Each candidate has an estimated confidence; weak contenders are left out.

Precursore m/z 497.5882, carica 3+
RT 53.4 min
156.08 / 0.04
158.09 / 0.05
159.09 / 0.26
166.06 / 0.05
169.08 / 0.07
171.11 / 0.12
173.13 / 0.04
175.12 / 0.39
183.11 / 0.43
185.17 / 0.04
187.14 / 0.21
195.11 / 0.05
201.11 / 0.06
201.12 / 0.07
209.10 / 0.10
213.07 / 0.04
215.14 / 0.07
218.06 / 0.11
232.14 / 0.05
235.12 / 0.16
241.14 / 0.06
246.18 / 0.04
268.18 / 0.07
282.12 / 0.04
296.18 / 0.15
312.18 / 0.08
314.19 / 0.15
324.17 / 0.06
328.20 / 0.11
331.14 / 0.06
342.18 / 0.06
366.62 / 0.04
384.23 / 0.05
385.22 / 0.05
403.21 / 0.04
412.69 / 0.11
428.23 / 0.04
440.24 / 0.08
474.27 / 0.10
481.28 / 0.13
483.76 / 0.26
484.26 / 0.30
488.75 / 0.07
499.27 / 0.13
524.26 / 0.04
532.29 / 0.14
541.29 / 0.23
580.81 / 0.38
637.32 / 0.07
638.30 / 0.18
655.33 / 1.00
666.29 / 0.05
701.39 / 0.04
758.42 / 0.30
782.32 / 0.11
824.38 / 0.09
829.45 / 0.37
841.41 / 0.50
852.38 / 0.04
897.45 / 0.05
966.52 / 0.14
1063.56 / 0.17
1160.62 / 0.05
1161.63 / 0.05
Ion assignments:
y1 +R	175.12
y4 +GLE	474.27
y7 +GGI	701.39
y8 +G	758.42
y9 +A	829.45
y10 +H	966.52
y10^2	483.76
y11 +P	1063.56
y11^2	532.29
y12 +P	1160.62
y12^2	580.81
b2 +LG	171.11
b3 +C[Carbamidomethyl]	331.14
y1-NH3	158.09
PPHA internal	403.21
y10^2 13C	484.26
y12 13C	1161.63
Candidate: LGC[Carbamidomethyl]PPHAGGGIGLER
ID confidence: 99%
Modified residues: carbamidomethylation on C3 | Mass error: -2.2 ppm | Intensity explained: 34% | Bond coverage: 9 of 14 | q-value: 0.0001 | From protein: Aspartate--tRNA ligase, cytoplasmic (A0A8R2M3E1) | Precursor neutral mass: 1489.743 Da | Order not shown by the fragments: L1-G2, G9-I11, G12-E14

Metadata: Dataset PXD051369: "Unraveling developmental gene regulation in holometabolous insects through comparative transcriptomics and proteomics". Taxon: Bombyx mori. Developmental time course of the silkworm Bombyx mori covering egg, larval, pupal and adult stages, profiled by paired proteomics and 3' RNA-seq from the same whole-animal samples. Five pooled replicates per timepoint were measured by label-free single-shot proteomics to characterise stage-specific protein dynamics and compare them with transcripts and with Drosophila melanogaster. Proteins were subjected to digestion with trypsin. MS instrument: Orbitrap Exploris 480 | fragmentation: HCD.